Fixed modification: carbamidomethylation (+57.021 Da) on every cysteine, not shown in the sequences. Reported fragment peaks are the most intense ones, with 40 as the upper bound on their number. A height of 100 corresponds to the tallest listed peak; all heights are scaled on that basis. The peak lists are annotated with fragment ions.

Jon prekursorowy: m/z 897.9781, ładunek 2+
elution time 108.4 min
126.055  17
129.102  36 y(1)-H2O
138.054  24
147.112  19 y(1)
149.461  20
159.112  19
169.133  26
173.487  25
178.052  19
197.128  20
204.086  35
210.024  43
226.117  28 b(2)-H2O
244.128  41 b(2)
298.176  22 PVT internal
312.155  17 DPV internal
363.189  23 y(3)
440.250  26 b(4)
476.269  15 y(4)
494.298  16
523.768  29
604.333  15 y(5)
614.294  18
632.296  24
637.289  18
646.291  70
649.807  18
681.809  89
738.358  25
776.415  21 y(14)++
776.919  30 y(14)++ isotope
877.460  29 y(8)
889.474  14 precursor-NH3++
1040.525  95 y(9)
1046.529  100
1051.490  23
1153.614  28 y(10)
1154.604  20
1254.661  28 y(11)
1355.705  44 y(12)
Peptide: KDPVTTIYSSVQLSEK (99%)
PTMs: none
Theoretical neutral mass: 1793.9411 Da
Error: +0.3 ppm
Intensity explained: 43%
Bonds covered: 10 of 15
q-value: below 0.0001
Protein: CD84 antigen (Cd84, A0A0R4J0K5)
Location: 293-308
Precursor neutral mass: 1793.942 Da

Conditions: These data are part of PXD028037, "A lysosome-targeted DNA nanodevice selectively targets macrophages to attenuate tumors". The sample comes from Mus musculus. Proteins were subjected to digestion with trypsin. Fragment spectra were generated by HCD and measured on Orbitrap Fusion Lumos.